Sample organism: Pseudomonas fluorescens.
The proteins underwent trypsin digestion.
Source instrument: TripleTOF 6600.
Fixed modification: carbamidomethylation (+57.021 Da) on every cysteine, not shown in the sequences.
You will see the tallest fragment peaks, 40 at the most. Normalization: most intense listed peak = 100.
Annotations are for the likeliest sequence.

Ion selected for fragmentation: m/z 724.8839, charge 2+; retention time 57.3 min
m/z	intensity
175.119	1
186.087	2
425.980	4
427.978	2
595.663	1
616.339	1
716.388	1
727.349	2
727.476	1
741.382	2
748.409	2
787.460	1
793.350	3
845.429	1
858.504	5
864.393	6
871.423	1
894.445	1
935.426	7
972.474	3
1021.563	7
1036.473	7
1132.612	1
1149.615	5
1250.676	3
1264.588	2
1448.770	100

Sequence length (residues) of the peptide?
Number of residues: 12.

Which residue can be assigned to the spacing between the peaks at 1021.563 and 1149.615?
Here the gap is 128.052, a match for glutamine (Q) with its residue mass of 128.059.

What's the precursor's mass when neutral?
With 1.00728 as the proton mass, (m/z − 1.00728) × 2 = 1447.753 Da.

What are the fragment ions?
{"y1": 175.119, "p-NH3++": 716.388, "y6": 787.460, "y7": 858.504, "y8": 1021.563, "y9-NH3": 1132.612, "y9": 1149.615, "y10": 1250.676, "p": 1448.770}

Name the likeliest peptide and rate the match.
TPTQYAEEIKIR - strong, 90%

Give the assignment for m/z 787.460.
Peak m/z 787.460 -> y6: the last 6 residues (EEIKIR), charge 1+.

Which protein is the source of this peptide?
Cell division protein FtsA (ftsA_1, A0A5E7BHH1), residues 249 to 260 (other genes whose proteins hold it: 2).

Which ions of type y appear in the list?
y1, y6, y7, y8, y9 and y10.

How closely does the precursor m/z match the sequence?
The error is -9.6 ppm, given a calculated m/z of 724.8908.